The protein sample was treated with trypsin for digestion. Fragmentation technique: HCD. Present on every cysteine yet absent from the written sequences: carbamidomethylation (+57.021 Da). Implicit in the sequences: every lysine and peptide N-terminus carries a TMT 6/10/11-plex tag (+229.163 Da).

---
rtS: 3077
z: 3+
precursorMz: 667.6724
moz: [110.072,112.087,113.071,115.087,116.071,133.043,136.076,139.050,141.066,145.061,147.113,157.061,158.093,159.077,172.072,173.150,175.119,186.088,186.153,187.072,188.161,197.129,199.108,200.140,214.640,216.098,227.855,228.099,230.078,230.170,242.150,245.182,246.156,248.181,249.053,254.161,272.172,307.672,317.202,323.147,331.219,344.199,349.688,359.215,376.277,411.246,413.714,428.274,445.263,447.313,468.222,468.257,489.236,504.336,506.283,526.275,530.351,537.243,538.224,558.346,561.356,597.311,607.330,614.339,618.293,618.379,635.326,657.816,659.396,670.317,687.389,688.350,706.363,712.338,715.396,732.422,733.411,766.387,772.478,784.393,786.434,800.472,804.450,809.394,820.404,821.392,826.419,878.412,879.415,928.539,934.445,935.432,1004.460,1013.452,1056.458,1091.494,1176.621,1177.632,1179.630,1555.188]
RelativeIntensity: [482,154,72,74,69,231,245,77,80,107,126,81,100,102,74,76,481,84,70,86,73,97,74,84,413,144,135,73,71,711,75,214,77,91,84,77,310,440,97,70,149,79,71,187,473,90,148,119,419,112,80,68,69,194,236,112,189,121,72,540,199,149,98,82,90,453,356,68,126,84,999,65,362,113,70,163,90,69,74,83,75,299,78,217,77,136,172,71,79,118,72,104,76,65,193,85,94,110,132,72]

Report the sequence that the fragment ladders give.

Precursor (3+) at m/z 667.6724: neutral mass 1999.995 Da.

Here is the y series, read from the C-terminus and starting from water plus a proton (19.018):
y1 175.119: +156.101 = R
y2 272.172: +97.053 = P
y3 428.274: +156.102 = R
y? 614.339: +186.065 = tentatively W, or A + D, or E + G, order unknown
y? 826.419: +212.080 = tentatively D + P, order unknown
Beyond the last y ion, up to the whole peptide (MH+): 1174.58 = an unread stretch

b ions in order from the N-terminus, measured from a proton (1.007):
b1 331.219: +330.212 = T with the terminal +229.16
b2 445.263: +114.044 = N
b3 558.346: +113.083 = L/I
b4 687.389: +129.043 = E
b5 800.472: +113.083 = L/I
b6 928.539: +128.067 = Q

Joining the ladders at b 928.539 and y 826.419: 247.05 = tentatively C(+57.02) + S, order unknown

That gives TNLELQ{247.05}{212.080}{186.065}RPR; these steps do not settle the rest. Leu and Ile weigh the same, so both are written L.

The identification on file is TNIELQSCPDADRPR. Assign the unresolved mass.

Gap 247.05 -> SC(cam) (247.063)
Gap 212.080 -> PD (212.080)
Gap 186.065 -> AD (186.064)
Its calculated mass is 1999.995 Da, and the precursor gives 1999.995.

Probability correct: 99%
Fragment annotation:
- b4, 687.39
- cleaved tag, 230.17
- b3, 558.35
- y1, 175.12
- y5(2+), 307.67
- b2, 445.26
- y3(2+), 214.64
- y2, 272.17
- b5, 800.47
- immonium C(cam), 133.04
- y7-17, 809.39
- y9-17, 1056.46
- a3, 530.35
- y7, 826.42
- immonium R-17, 112.09
- b1, 331.22
- y5-17, 597.31
- y7(2+), 413.71
- a4, 659.40
- y9(2+), 537.24
- y3, 428.27
- b6, 928.54
- y6-17, 712.34
- y4-17, 526.28
- y1-17, 158.09
- y3-17, 411.25
- y5, 614.34
- y2-18, 254.16
- a5, 772.48
- y11(2+), 657.82